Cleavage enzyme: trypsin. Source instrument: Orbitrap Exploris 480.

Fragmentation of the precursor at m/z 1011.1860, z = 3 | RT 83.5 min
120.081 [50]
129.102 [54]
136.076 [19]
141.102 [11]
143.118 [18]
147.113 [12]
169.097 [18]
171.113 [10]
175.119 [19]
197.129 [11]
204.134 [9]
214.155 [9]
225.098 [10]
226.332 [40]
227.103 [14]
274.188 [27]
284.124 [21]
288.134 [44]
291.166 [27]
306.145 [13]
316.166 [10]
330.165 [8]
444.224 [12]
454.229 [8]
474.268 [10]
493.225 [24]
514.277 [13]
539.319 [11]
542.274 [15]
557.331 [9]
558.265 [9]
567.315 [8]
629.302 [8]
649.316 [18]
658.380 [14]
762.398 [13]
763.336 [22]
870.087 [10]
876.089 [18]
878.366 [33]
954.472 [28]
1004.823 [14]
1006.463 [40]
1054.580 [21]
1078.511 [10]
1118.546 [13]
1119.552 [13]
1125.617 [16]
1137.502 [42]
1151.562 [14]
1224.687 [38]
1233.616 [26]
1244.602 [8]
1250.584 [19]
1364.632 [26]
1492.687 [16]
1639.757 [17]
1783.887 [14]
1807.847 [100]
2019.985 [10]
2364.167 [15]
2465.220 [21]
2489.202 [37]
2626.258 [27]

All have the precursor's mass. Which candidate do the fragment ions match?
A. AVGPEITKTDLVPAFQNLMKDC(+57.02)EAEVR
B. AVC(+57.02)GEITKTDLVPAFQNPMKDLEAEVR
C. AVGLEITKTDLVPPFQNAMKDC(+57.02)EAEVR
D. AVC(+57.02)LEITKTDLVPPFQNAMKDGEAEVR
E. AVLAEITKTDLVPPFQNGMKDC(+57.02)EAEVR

It's A: AVGPEITKTDLVPAFQNLMKDC(+57.02)EAEVR. A count of matched b and y ions gives 21 for A, 4 for B, 8 for C, 5 for D and 8 for E.

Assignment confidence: 0.90
Fragment matches:
y15	1807.85
imm. F	120.08
y9	1137.50
y8	1006.46
b12	1224.69
y7	878.37
y25+++	954.47
y2	274.19
y11	1364.63
y6	763.34
y21	2465.22
int(GPE)	284.12
y1	175.12
y10	1250.58
a2	143.12
int(PA)	169.10
y13	1639.76
y12	1492.69
b11	1125.62
y20	2364.17
int(PE)	227.10
y19++	1118.55
int(PAFQ)	444.22
a6	539.32
int(VP)	197.13
int(PA-CO)	141.10
y4	474.27
y17	2019.99
b2	171.11
int(PAF)	316.17
int(PAFQN)	558.27
int(TDL)	330.17
b6	567.32
b5	454.23
Apparently also in the isolation window: GTFVHSTWTC(+57.02)PMEVLRDHLLGVSDSGK/3 at m/z 1010.49, with y1 147.11, y2 204.13, y3 291.17, b3 306.15, y5 493.23, b5 542.27, b6 629.30, y7 649.32, y8 762.40